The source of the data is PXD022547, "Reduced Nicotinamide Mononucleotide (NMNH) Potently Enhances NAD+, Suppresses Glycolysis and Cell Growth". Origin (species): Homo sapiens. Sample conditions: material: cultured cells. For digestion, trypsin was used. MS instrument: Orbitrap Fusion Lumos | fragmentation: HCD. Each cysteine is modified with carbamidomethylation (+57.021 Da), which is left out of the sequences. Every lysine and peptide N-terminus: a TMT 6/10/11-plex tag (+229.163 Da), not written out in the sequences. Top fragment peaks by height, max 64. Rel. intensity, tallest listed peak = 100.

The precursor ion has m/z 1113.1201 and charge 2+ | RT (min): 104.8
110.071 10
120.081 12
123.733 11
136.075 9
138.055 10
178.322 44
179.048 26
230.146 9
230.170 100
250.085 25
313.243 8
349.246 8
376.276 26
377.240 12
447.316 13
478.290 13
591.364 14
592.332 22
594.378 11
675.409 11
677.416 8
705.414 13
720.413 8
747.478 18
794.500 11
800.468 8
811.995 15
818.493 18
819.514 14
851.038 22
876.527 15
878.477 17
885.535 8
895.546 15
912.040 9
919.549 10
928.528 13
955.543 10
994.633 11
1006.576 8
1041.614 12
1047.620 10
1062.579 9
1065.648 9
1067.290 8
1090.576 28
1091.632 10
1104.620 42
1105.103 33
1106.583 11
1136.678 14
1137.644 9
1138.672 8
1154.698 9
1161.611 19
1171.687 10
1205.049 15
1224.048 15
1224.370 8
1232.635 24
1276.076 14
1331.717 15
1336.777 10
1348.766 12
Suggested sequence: FTNLLTSILDSAETKN
Match probability: 0.99
Molecular formula: C93[13C]8H167N21[15N]2O32
Monoisotopic mass: 2224.2357 Da
Precursor error: -4.5 ppm
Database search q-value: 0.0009
Protein match: Kynureninase (KYNU, Q16719)
Protein's organism: Homo sapiens
Precursor neutral mass: 2224.226 Da
Stretches of unproven order: L9-D10, S11-A12, T14-N16
Peak labels: 230.17 is whole tag, 1104.62 is precursor-NH3^2, 592.33 is b3, 818.49 is b5, 878.48 is y6, 591.36 is y3, 478.29 is b2, 705.41 is b4, 120.08 is imm F, 377.24 is b1, 1106.58 is y8, 919.55 is b6, 677.42 is a4, 349.25 is a1, 720.41 is y4, 1006.58 is b7